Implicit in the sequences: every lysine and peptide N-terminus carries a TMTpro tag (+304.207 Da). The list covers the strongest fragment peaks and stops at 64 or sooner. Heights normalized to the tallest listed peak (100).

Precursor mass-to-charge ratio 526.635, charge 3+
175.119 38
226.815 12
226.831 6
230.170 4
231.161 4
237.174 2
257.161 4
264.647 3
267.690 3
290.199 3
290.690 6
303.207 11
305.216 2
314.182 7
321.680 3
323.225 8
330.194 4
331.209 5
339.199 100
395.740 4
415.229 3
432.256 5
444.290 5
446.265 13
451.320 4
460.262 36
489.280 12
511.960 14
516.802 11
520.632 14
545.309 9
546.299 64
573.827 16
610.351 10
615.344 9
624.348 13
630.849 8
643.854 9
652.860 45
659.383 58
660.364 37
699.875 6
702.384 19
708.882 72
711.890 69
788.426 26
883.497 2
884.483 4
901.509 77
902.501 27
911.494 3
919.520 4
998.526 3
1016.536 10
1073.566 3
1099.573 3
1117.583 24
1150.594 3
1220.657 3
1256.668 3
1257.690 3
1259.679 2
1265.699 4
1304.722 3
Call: RTDLELGGTGVR 99%
Explained intensity: 67%; Cleavages seen: 11 of 11; From protein: Putative Flp pilus-assembly TadG-like N-terminal domain-containing protein (Bd0148, Q6MRD9); Position in protein: 715-726; Taxon: Bdellovibrio bacteriovorus; Precursor neutral mass: 1576.883 Da; Order not shown by the fragments: none
Fragment ions:
mz,ion
175.12,y1
231.16,b1^2
257.16,y2-NH3
264.65,y6-H2O^2
305.22,tag ion
314.18,y3-NH3
321.68,y7-NH3^2
330.19,y7^2
331.21,y3
339.20,b3^2
395.74,b4^2
415.23,y4-NH3
432.26,y4
460.26,b5^2
489.28,y5
516.80,b6^2
520.63,precursor-H2O^3
545.31,b7^2
546.30,y6
573.83,b8^2
615.34,b9-H2O^2
624.35,b9^2
643.85,b10-H2O^2
652.86,b10^2
659.38,y7
660.36,b3-NH3
788.43,y8
883.50,y9-H2O
884.48,y9-NH3
901.51,y9
919.52,b5
998.53,y10-H2O
1016.54,y10
1099.57,y11-H2O
1117.58,y11
1304.72,b10

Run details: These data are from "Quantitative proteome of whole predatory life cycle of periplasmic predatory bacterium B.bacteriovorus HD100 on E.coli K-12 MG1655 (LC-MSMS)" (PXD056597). The sample derives from Bdellovibrio bacteriovorus HD100. Sample conditions: strain: HD100 and K-12 MG1655; material: cell pellet; genotype: wild type; medium: Ca/HEPES buffer. Peptides were generated by digestion with trypsin. Run on Orbitrap Fusion Lumos.